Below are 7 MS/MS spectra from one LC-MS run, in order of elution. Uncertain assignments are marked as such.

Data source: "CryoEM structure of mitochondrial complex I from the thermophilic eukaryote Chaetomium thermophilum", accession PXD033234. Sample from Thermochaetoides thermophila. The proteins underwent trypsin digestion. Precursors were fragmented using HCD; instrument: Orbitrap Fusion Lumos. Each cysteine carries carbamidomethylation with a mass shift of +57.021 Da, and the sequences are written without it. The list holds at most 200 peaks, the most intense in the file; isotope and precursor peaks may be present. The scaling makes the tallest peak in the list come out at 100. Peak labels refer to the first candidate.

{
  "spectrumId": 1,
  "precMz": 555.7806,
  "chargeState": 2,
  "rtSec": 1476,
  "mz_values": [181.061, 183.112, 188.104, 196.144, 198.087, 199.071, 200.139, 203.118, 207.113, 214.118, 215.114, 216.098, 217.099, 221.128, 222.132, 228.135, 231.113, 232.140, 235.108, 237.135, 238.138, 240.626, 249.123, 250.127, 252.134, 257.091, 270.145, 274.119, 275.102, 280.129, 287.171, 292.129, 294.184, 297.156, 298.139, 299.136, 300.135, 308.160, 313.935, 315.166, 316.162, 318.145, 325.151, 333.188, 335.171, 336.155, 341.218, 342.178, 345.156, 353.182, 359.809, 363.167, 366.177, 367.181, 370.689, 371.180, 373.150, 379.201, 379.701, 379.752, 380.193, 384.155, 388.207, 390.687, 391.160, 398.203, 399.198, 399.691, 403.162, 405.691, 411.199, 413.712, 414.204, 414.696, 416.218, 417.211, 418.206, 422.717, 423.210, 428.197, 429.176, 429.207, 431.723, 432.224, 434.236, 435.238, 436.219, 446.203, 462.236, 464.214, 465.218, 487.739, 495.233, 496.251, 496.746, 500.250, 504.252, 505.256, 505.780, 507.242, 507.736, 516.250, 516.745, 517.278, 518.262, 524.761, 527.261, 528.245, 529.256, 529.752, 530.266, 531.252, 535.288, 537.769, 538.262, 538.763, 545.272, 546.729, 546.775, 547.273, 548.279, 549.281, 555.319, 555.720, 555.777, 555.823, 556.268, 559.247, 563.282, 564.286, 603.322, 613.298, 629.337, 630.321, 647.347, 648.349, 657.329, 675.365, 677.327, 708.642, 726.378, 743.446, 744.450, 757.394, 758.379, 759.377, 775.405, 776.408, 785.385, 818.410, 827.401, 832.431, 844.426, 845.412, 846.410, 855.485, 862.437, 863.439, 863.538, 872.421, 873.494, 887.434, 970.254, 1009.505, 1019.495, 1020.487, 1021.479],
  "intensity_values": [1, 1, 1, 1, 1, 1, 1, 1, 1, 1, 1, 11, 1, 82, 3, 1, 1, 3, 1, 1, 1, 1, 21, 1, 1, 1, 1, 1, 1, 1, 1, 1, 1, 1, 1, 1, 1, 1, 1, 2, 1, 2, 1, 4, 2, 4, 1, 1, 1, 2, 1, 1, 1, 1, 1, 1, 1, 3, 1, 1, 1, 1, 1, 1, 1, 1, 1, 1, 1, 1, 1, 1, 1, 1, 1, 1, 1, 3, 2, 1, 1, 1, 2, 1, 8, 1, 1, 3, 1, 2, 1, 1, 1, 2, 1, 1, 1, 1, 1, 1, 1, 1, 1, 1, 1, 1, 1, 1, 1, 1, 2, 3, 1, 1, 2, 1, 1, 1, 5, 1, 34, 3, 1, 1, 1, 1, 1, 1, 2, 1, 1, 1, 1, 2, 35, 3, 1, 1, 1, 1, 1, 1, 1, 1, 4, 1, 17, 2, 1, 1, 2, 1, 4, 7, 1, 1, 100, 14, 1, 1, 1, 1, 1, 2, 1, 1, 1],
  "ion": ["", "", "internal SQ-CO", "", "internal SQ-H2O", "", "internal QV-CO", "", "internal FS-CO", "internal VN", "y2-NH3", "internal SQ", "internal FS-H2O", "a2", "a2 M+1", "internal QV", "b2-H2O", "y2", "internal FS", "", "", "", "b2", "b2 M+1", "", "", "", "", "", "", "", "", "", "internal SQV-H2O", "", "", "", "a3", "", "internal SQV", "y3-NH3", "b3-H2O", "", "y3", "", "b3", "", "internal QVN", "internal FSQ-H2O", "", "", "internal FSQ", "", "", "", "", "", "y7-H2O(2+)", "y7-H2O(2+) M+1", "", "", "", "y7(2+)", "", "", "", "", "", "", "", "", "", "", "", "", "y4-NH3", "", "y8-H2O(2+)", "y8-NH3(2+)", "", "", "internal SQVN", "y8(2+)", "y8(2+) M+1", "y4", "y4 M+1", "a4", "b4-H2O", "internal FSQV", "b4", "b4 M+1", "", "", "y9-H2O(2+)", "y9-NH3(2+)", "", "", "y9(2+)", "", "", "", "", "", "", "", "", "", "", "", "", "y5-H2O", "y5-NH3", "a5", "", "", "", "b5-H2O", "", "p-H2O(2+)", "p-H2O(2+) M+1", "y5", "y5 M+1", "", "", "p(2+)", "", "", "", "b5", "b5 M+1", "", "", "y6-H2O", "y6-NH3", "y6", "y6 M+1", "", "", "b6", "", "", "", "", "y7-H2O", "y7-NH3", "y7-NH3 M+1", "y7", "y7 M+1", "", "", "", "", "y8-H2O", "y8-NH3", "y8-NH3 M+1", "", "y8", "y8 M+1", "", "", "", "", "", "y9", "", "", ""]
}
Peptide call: TFSQVNTTGR
Assignment confidence: 99%
Also possible: none
Modified residues: none
Chemical formula: C46H75N15O17
Bonds covered: 8 of 9

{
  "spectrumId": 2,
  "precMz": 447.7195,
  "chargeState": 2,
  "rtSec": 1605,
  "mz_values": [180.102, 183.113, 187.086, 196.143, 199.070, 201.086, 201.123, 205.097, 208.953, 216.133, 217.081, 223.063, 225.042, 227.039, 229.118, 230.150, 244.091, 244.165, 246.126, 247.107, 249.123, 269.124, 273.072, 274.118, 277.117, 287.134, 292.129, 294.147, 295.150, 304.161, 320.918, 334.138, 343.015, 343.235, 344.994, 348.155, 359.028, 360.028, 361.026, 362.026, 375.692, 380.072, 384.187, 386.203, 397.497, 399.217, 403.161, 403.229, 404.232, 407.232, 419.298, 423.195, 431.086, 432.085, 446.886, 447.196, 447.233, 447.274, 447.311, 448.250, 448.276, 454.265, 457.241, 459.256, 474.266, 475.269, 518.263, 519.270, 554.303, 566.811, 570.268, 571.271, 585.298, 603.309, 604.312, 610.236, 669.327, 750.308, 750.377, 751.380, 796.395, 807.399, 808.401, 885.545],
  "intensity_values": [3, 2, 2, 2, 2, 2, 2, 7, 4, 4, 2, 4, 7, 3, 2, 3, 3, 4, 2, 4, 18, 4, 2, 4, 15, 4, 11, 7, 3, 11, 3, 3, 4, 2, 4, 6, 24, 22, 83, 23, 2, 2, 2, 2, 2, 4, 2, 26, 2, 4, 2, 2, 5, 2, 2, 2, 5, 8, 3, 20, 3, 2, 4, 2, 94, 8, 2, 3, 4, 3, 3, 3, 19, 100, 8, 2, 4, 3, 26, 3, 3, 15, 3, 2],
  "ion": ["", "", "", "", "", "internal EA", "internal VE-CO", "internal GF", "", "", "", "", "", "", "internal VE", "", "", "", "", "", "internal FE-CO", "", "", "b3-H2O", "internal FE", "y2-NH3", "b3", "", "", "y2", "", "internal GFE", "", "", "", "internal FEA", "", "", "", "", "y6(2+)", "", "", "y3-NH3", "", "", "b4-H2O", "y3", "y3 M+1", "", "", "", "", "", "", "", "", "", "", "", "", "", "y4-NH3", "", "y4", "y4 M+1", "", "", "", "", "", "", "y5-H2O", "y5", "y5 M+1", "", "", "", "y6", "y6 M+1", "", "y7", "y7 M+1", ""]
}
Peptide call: SGFEAVER
Assignment confidence: 99%
Also possible: none
Modified residues: none
Chemical formula: C38H59N11O14
Bonds covered: 6 of 7

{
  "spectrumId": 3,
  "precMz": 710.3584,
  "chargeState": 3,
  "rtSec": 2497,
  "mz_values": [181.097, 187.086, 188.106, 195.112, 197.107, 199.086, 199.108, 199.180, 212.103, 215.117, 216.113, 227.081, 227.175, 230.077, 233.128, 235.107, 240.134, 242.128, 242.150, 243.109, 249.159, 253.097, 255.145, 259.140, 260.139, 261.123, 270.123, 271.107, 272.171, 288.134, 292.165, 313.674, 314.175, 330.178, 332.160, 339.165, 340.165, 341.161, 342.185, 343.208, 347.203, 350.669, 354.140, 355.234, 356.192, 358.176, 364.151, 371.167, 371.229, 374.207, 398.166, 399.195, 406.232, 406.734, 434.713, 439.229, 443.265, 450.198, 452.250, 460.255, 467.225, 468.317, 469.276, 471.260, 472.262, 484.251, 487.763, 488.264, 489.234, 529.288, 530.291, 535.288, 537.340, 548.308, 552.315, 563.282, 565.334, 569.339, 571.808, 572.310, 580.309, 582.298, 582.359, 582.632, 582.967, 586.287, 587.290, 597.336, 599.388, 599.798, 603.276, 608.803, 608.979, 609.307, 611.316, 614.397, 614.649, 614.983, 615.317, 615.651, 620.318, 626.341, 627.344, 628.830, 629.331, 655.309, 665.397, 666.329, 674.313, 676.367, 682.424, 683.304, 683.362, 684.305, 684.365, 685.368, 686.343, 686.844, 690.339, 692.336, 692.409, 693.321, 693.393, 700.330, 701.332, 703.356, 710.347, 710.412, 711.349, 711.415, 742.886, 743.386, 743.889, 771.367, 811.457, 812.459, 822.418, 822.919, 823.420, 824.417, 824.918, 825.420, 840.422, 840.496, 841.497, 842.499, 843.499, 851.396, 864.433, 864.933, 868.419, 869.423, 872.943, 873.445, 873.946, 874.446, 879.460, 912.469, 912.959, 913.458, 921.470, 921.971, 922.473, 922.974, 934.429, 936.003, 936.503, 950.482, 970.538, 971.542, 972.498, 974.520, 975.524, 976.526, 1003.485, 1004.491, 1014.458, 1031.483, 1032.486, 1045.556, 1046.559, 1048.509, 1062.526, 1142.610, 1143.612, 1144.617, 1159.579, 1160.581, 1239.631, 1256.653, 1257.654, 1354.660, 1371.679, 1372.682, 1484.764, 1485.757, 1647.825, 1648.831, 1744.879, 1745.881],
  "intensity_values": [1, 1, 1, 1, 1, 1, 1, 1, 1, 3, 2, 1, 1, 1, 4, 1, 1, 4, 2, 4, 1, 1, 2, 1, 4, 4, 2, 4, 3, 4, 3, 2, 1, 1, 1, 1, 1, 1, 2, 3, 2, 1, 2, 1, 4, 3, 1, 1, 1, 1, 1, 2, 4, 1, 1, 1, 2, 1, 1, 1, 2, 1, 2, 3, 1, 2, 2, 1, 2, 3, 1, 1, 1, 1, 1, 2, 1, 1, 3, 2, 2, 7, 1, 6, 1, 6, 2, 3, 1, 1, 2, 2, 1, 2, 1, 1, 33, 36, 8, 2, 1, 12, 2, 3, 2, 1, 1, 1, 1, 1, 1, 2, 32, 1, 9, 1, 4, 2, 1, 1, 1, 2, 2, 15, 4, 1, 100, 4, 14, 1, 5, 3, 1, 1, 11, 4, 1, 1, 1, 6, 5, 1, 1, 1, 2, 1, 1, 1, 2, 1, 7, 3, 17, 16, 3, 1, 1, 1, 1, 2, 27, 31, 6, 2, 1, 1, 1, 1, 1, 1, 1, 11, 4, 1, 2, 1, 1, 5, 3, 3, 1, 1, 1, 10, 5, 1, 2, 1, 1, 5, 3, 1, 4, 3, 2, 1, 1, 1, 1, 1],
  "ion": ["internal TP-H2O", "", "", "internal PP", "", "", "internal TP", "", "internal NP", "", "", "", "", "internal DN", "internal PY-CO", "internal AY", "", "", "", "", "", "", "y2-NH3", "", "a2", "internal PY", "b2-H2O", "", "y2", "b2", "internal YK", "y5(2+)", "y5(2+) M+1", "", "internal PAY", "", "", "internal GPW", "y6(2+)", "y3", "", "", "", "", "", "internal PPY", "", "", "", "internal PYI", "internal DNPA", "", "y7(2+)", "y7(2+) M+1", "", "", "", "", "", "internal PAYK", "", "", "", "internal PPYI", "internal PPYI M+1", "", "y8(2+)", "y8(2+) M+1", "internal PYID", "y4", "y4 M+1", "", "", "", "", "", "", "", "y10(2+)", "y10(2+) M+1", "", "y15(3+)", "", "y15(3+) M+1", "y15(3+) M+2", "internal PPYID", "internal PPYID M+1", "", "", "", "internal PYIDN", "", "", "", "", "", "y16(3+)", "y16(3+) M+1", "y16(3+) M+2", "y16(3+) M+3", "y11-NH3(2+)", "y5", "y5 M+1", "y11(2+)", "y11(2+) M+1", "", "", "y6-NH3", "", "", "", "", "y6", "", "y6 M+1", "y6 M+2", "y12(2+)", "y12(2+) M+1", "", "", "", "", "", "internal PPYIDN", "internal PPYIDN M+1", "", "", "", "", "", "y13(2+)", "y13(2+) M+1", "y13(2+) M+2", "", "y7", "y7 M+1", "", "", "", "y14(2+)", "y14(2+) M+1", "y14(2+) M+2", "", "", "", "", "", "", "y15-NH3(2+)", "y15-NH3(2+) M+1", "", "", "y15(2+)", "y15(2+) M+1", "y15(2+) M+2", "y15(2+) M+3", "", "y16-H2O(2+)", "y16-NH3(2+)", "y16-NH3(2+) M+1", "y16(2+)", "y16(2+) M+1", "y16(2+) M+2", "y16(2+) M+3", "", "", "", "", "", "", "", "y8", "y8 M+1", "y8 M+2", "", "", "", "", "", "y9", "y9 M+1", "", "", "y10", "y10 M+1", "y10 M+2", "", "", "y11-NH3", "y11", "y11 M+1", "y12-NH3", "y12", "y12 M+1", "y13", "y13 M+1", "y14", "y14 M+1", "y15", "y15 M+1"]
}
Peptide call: WTPPYIDNPAYKGPWAPR
Assignment confidence: 99%
Also possible: none
Modified residues: none
Chemical formula: C103H141N25O25
Bonds covered: 15 of 17

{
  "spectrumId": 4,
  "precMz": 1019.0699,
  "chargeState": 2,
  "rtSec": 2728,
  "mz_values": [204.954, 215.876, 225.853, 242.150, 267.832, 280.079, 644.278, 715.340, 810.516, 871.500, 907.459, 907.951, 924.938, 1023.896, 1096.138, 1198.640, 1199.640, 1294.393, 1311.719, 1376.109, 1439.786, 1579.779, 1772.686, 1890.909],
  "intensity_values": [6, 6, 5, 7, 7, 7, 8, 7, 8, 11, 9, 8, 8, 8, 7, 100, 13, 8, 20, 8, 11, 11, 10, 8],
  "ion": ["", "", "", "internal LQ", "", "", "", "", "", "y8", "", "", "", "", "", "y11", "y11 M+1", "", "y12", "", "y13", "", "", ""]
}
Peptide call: LISNGLQLPETPASLQLSR
Assignment confidence: 60%
Also possible: another sequence or form 40%

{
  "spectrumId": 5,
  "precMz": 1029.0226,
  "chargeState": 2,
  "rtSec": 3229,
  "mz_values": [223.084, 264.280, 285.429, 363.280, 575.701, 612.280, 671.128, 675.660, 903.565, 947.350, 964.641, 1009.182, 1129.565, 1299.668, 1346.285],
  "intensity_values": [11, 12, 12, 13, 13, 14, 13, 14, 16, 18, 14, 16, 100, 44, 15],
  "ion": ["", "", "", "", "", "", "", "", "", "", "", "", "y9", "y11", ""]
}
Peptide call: GLFDPEVGIPLDLVEQCR
Assignment confidence: 60%
Also possible: another sequence or form 40%

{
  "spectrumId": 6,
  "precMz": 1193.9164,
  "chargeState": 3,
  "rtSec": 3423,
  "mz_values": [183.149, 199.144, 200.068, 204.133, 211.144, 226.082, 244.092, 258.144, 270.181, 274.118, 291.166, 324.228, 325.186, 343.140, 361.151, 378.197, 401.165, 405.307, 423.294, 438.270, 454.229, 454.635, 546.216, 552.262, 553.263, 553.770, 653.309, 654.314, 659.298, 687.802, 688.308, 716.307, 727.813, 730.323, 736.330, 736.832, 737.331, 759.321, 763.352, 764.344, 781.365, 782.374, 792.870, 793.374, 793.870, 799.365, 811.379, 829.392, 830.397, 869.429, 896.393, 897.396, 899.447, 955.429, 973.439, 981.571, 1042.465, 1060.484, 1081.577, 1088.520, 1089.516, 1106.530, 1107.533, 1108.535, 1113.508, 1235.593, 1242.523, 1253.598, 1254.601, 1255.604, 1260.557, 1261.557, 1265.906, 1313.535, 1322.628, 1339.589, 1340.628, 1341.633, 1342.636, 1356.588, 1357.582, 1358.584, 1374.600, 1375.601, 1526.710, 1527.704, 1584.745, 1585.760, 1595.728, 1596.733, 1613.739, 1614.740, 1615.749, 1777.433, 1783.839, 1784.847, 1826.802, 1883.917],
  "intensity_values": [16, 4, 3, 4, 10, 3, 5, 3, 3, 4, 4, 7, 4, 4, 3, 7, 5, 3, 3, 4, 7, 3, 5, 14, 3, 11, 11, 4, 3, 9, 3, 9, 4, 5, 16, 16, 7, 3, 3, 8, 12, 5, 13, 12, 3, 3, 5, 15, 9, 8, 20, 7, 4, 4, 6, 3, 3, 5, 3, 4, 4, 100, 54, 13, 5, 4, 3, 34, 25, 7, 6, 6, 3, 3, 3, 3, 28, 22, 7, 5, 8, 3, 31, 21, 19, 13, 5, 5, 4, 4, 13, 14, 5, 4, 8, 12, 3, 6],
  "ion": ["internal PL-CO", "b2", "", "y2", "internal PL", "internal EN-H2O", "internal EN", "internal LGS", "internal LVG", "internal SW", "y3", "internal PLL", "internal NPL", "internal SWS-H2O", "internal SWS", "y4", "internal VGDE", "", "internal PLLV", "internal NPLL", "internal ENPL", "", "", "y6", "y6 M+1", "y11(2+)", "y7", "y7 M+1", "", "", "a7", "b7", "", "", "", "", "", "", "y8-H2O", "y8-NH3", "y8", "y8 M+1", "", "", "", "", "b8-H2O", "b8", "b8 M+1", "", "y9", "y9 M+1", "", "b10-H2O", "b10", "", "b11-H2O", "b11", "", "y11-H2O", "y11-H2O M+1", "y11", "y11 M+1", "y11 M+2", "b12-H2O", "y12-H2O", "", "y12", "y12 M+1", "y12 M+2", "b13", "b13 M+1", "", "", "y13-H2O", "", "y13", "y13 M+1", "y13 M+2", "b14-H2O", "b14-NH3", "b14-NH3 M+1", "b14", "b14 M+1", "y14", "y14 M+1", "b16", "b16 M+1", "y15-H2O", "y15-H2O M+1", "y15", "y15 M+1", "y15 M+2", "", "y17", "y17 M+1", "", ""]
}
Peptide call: VVGDESELGSSAENPLLVGLSWSFPIDQTSSSSGK
Assignment confidence: 99%
Also possible: none
Modified residues: none
Chemical formula: C155H243N39O58
Bonds covered: 21 of 34

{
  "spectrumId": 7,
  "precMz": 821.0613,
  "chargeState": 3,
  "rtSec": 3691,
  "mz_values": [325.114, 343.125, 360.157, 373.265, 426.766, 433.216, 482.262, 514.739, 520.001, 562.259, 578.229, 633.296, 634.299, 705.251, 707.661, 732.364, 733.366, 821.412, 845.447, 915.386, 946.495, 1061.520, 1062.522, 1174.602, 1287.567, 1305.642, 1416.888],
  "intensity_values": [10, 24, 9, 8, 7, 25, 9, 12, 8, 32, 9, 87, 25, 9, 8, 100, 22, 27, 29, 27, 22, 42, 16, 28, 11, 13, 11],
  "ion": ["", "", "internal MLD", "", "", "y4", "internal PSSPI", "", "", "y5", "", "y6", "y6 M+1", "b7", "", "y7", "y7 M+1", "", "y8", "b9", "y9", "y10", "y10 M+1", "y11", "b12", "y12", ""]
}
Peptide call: ADCSPSSPIIQMLDTLVAESNGR
Assignment confidence: 99%
Also possible: none
Modified residues: only the fixed ones
Chemical formula: C101H169N29O38S2
Bonds covered: 11 of 22